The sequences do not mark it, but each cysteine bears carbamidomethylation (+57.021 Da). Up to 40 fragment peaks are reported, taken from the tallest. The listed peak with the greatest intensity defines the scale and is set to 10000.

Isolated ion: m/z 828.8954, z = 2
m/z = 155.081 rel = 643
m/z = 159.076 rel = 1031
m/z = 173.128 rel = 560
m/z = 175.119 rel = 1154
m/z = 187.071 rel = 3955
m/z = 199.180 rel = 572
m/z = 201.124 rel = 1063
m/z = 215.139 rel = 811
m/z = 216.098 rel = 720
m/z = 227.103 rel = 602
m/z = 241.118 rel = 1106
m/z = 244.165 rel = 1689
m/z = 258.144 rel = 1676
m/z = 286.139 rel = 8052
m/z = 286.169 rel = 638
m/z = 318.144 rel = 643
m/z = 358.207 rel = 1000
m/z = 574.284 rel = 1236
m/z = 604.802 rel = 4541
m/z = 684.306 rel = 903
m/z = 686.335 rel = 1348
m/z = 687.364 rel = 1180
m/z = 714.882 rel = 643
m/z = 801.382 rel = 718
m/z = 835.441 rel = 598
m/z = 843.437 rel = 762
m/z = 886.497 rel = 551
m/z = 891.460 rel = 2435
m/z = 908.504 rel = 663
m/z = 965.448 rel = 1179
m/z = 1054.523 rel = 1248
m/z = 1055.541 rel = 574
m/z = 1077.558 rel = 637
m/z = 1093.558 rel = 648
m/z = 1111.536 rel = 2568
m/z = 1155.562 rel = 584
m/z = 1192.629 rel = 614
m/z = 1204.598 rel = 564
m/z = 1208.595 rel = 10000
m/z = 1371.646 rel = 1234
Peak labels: 244.165 y2 | 358.207 y3 | 574.284 y5 | 687.364 y6 | 891.460 y8 | 1054.523 y9 | 1111.536 y10 | 1208.595 y11 | 604.802 y11++ | 1371.646 y12 | 686.335 y12++ | 187.071 b2 | 286.139 b3 | 159.076 a2 | 258.144 a3 | 155.081 internal-PG | 173.128 internal-LS-CO | 201.124 internal-LS | 318.144 internal-YPG
Suggested sequence: DAVYPGYGFLSENPK, firm
Molecular formula: C77H109N17O24
Calculated monoisotopic mass: 1655.7831 Da
Share of listed intensity explained: 75%
Backbone bonds with an ion: 10 of 14
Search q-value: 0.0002
Protein's organism: Aquifex aeolicus
Neutral mass: 1655.776 Da
Order not shown by the fragments: D1-A2, G8-F9, S11-E12, P14-K15

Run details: Sampled organism(s): Aquifex aeolicus. Shotgun proteomic profiling of the chemolithoautotrophic hyperthermophile Aquifex aeolicus grown on hydrogen, thiosulfate and CO2, to check which carbon fixation enzymes (reverse TCA cycle, putative Wood-Ljungdahl-like pathway) are produced. These two runs are duplicate total-protein extracts prepared with the S-Trap method; there is no experimental contrast. The sample: strain: VF5; material: cells; medium: SME mineral medium with thiosulfate under H2/CO2; time: late exponential phase; extract: total protein extract (5% SDS), S-Trap digestion. Digested with trypsin. Acquired on Q Exactive with HCD.